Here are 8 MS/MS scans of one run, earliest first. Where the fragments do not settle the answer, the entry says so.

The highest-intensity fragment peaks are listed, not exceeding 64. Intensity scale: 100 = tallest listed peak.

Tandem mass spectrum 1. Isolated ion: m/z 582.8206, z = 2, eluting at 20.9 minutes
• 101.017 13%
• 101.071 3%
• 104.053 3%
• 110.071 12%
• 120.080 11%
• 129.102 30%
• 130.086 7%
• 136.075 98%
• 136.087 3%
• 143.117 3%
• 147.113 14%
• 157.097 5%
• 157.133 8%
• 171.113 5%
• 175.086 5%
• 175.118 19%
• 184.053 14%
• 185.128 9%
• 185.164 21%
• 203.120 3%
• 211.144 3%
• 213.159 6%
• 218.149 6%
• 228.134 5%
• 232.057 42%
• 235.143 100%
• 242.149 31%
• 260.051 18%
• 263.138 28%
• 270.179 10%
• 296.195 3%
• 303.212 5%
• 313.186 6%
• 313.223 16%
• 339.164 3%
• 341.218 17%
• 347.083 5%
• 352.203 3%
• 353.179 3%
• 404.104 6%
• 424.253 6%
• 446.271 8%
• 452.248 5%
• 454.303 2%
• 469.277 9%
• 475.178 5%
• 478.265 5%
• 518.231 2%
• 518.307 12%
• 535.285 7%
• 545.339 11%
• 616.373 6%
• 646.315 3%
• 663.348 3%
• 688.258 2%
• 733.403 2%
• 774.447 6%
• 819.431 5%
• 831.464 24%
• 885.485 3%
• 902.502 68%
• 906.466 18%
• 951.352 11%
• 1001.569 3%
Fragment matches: immonium Y at 136.075, internal-VA-CO at 143.117, internal-VA at 171.113, y1 at 175.118, internal-VAG at 228.134, a2 at 235.143, b2 at 263.138, y4 at 446.271, y5 at 545.339, y6 at 616.373, y8 at 774.447, y9 at 831.464, y10-NH3 at 885.485, y10 at 902.502, y11 at 1001.569
Suggested sequence: YVAGGTAVTVAR - near certain, 99%
Modified residues: none
Chemical formula: C51H85N15O16
Error: -2.8 ppm
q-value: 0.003

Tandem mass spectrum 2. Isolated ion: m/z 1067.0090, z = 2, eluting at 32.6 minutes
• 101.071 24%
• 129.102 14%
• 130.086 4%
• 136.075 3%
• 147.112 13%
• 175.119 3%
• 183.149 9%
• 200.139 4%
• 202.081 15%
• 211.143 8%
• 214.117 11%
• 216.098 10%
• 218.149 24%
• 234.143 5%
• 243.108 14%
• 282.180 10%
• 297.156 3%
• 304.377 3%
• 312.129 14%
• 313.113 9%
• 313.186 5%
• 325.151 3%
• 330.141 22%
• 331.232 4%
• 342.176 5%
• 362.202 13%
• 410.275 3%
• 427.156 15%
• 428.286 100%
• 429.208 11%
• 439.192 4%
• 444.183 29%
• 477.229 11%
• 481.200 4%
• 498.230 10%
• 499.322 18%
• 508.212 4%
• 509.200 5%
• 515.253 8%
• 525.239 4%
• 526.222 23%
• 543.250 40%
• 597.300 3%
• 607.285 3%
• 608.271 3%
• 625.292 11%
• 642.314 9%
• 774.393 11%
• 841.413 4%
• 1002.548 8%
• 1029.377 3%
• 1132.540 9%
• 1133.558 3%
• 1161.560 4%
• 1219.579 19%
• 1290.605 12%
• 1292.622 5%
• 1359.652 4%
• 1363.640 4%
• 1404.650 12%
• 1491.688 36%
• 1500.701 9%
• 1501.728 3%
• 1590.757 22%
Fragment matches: immonium Q at 101.071, y1-H2O at 129.102, y1-NH3 at 130.086, y1 at 147.112, y2 at 234.143, y4 at 362.202, y5 at 477.229, b12-H2O²⁺ at 607.285, y8 at 774.393, b8 at 841.413, y12 at 1161.560, y13 at 1292.622, b13 at 1359.652, y14 at 1363.640, y15 at 1500.701
Suggested sequence: GLM(ox)TTIHAMTASQPTVDGASK - likely, 75%; else none of these - long shot, 25%

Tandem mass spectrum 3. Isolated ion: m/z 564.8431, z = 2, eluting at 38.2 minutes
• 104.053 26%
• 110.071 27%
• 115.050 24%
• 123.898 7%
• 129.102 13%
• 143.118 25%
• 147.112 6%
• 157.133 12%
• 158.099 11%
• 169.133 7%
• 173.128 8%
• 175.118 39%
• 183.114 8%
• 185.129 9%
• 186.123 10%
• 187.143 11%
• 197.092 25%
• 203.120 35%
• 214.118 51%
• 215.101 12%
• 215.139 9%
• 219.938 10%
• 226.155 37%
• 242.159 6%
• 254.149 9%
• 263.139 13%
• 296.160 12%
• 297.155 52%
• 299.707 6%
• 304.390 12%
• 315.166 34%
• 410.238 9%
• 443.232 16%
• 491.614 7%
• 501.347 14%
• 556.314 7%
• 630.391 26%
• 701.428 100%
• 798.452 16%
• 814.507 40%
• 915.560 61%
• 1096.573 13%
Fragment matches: b1 at 115.050, internal-LA-CO at 157.133, y1 at 175.118, internal-LA at 185.129, a2 at 186.123, internal-TL-CO at 187.143, b2 at 214.118, internal-TL at 215.139, b3-H2O at 297.155, b3 at 315.166, b4-H2O at 410.238, y4 at 501.347, y5 at 630.391, y6 at 701.428, y7 at 814.507, y8 at 915.560
Suggested sequence: (carb)-AVTLAEVVKR - very likely, 85%; else none of these - long shot, 15%
Modified residues: carbamylation on the N-terminus
Chemical formula: C49H89N15O15
Error: +4.8 ppm
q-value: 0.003

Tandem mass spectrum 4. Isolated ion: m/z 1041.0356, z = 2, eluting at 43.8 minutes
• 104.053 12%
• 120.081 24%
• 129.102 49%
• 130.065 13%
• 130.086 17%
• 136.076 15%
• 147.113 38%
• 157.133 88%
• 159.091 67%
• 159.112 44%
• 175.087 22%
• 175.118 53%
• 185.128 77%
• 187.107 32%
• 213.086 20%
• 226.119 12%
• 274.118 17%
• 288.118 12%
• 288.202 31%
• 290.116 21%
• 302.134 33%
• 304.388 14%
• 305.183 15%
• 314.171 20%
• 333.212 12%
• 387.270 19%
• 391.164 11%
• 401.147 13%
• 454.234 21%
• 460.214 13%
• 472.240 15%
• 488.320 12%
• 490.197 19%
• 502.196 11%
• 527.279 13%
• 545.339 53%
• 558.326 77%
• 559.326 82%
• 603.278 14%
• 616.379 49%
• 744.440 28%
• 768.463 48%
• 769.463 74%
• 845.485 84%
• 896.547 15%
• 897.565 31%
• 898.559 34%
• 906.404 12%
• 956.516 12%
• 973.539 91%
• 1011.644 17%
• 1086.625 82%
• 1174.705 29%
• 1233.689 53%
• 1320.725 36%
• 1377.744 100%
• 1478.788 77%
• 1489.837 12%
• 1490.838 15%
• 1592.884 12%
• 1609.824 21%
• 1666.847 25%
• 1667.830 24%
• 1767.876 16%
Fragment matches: nothing assigned
Suggested sequence: unassigned

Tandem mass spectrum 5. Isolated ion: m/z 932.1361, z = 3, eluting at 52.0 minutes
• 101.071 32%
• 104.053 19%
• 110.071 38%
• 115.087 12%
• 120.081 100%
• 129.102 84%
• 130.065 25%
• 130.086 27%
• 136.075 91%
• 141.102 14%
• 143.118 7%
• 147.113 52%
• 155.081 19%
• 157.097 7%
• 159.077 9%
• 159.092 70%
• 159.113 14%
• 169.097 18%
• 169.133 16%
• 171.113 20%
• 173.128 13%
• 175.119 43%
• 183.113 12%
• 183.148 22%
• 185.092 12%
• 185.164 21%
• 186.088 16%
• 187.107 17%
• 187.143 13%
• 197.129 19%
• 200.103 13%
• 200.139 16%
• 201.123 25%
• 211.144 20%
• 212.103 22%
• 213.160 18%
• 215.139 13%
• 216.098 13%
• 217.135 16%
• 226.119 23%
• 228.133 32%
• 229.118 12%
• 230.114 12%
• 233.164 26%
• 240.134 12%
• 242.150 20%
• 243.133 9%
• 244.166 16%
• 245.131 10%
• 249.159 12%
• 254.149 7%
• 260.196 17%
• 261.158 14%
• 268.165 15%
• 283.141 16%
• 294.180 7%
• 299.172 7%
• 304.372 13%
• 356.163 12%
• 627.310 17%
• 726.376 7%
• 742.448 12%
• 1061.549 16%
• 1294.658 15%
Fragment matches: immonium Q at 101.071, immonium M at 104.053, immonium F at 120.081, y1-H2O at 129.102, y1-NH3 at 130.086, y1 at 147.113, b4-NH3²⁺ at 186.088, y5 at 627.310, y6 at 726.376, y12 at 1294.658
Suggested sequence: KMGAQTVEANNNAGIAAANQIVGFFEK picked at isotope +1 - long shot, 35%; else KMGAQTVEANNN(deam)AGIAAANQIVGFFEK - long shot, 5%; else none of these - toss-up, 60%

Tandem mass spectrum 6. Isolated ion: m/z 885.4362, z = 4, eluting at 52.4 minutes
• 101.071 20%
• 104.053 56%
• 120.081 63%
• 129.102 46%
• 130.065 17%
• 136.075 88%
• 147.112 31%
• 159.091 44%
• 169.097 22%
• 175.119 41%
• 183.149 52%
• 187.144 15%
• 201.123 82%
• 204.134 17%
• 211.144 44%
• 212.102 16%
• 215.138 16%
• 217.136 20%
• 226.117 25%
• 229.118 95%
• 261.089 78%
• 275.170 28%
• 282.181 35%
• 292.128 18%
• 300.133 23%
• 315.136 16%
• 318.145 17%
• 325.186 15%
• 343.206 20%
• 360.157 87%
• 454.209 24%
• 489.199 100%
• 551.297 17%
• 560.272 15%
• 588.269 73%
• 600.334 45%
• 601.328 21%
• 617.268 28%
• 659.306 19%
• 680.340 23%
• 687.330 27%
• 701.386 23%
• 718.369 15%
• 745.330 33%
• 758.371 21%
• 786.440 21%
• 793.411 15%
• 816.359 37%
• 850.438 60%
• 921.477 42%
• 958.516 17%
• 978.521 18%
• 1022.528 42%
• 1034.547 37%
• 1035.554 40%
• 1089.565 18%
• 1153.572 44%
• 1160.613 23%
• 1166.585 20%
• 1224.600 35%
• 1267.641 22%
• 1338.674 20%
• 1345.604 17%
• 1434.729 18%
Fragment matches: immonium Q at 101.071, immonium M at 104.053, immonium Y at 136.075, internal-AP at 169.097, y1 at 175.119, internal-PL-CO at 183.149, internal-TL-CO at 187.144, a2 at 201.123, internal-PL at 211.144, internal-NP at 212.102, internal-TL at 215.138, internal-PAG at 226.117, b2 at 229.118, internal-ME at 261.089, internal-PLA at 282.181, internal-YQ at 292.128, internal-NPL at 325.186, b3 at 360.157, internal-PAGPM at 454.209, b4 at 489.199, y4 at 551.297, a5 at 560.272, b5 at 588.269, internal-PAGPMY at 617.268, y5 at 680.340, b6 at 687.330, b7 at 758.371, y7-CH4SO at 786.440, y6 at 793.411, y7 at 850.438, y8 at 921.477, y9 at 1022.528, y10-CH4SO at 1089.565, y10 at 1153.572, y11 at 1224.600, y13 at 1434.729
Suggested sequence: DIMEVVAPAGPMYQAGTLSGNPLAMTAGIETM(ox)KR picked at isotope +2 - likely, 75%; else DIMEVVAPAGPMYQAGTLSGN(deam)PLAMTAGIETM(ox)KR picked at isotope +1 - long shot, 10%; else none of these - long shot, 15%

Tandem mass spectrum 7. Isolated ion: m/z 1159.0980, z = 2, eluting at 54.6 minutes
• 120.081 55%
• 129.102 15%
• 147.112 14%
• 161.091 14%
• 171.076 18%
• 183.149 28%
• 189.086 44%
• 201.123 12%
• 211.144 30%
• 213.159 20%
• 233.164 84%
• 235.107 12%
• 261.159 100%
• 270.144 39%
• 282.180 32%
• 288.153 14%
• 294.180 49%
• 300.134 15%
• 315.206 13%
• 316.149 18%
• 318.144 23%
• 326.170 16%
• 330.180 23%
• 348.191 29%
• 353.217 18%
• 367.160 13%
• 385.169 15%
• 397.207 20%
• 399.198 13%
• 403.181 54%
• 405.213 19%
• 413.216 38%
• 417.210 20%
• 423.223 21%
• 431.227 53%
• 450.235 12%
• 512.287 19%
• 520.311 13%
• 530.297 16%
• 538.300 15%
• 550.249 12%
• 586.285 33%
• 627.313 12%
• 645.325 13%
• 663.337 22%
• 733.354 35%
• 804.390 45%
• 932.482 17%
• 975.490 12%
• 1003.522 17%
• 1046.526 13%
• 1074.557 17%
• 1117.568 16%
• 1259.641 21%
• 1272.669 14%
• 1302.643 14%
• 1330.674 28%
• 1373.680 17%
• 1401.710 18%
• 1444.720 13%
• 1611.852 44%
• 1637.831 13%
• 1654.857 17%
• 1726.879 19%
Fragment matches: immonium F at 120.081, y1-H2O at 129.102, y1 at 147.112, internal-ST-CO at 161.091, internal-ST-H2O at 171.076, internal-PL-CO at 183.149, internal-ST at 189.086, internal-TV at 201.123, internal-PL at 211.144, a2 at 233.164, internal-FS at 235.107, b2 at 261.159, internal-STV-H2O at 270.144, internal-PLA at 282.180, internal-STV at 288.153, y2 at 294.180, internal-TVD at 316.149, internal-DPL at 326.170, b3-H2O at 330.180, b3 at 348.191, internal-PLAA at 353.217, internal-DPLA at 397.207, internal-STVD at 403.181, y3-H2O at 405.213, y3 at 423.223, b4-H2O at 431.227, b5-H2O at 530.297, internal-PLAANA at 538.300, y4 at 586.285, b6-H2O at 645.325, b6 at 663.337, y5 at 733.354, y6 at 804.390, y7 at 975.490, y8 at 1046.526, y9 at 1117.568, y11 at 1302.643, y12 at 1373.680, y13 at 1444.720, y15-NH3 at 1637.831, y15 at 1654.857
Suggested sequence: LFSTVDPLAANAAAK(carb)AFYEFK - very likely, 85%; else none of these - long shot, 15%
Modified residues: carbamylation on K15
Chemical formula: C109H161N25O31
Error: +1.0 ppm
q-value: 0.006

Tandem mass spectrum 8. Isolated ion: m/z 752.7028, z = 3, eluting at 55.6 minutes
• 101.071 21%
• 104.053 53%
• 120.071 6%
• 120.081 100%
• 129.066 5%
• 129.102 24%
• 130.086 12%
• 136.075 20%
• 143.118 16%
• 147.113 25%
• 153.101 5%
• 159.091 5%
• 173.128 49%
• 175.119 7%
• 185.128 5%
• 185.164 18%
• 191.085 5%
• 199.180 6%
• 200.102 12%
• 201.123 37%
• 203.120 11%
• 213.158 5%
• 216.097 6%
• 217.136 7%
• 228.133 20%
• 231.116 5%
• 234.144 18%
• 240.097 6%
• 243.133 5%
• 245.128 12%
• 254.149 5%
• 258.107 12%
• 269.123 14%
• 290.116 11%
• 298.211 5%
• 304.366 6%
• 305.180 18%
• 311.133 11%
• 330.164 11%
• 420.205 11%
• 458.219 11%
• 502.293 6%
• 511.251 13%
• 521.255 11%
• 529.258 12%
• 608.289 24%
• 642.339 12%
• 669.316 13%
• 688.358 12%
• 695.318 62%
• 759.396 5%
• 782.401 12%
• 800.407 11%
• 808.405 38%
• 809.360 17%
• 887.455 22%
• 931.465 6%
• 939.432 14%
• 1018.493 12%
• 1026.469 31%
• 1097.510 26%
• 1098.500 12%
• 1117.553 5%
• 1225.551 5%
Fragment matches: immonium Q at 101.071, immonium M at 104.053, y1-H2O at 129.102, y1-NH3 at 130.086, y1 at 147.113, a2 at 173.128, internal-AL at 185.128, internal-QA at 200.102, b2 at 201.123, internal-MV-CO at 203.120, internal-MI-CO at 217.136, internal-VQ at 228.133, internal-MV at 231.116, y2 at 234.144, internal-EQ-H2O at 240.097, internal-LE at 243.133, internal-MI at 245.128, internal-EQ at 258.107, internal-SAM at 290.116, y3 at 305.180, b3 at 330.164, y4 at 420.205, b4 at 458.219, b5-H2O at 511.251, y5 at 521.255, b5 at 529.258, y6 at 608.289, b6 at 642.339, y7 at 695.318, b8-H2O at 782.401, b8 at 800.407, y8 at 808.405, b9 at 931.465, y9 at 939.432, y10 at 1026.469, y11 at 1097.510, y12 at 1225.551
Suggested sequence: SLEQALSAMVQASMISSTDASK picked at isotope +1 - near certain, 99%
Modified residues: none
Chemical formula: C92H159N25O36S2
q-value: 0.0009

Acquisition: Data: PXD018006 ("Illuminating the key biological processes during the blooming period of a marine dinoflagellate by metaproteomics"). Organism of origin: Prorocentrum donghaiense. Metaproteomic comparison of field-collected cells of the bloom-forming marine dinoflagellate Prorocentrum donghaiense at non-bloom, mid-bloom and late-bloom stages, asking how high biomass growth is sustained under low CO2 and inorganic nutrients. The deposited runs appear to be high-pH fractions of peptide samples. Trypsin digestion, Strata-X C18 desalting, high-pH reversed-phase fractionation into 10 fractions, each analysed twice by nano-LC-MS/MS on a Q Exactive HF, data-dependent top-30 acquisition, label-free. Proteins were cut into peptides with trypsin. For these measurements the instrument was Q Exactive HF and fragmentation was done by HCD.